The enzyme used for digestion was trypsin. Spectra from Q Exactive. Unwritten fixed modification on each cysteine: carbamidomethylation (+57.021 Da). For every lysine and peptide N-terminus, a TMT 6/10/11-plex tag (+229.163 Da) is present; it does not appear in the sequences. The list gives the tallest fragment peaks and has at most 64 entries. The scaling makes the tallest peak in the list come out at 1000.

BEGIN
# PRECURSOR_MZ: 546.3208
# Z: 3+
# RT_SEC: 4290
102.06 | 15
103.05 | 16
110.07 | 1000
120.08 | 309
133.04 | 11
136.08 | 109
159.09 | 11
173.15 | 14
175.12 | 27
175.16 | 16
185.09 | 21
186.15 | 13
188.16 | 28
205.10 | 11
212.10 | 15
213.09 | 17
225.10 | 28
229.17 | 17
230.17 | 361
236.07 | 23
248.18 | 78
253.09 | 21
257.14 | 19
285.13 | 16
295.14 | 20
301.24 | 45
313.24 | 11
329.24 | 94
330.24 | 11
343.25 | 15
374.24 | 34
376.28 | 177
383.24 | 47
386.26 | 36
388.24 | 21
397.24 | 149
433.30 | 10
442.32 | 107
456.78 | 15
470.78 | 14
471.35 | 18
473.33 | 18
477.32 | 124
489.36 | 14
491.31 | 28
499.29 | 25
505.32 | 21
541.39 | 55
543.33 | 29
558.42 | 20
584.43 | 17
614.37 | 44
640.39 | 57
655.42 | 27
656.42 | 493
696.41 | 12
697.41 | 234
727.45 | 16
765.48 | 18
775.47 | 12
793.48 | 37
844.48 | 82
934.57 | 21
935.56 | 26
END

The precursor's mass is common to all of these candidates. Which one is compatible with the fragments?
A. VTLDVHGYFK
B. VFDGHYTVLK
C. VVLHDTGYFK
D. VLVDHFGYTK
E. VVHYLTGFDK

Best fit: D
b and y ions that find a matching peak: 2 for A, 3 for B, 6 for C, 13 for D and 3 for E.

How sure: 99%
What each peak is:
mz,ion
110.07,H immonium
120.08,F immonium
136.08,Y immonium
205.10,int FG
225.10,int DH-CO
230.17,cleaved tag
253.09,int DH
257.14,int HF-CO
285.13,int HF
301.24,a1
329.24,b1
376.28,y1
388.24,b5-H2O(2+)
397.24,b5(2+)
442.32,b2
470.78,b6(2+)
477.32,y2
499.29,b7(2+)
541.39,b3
640.39,y3
656.42,b4
697.41,y4
765.48,a5
775.47,b5-H2O
793.48,b5
844.48,y5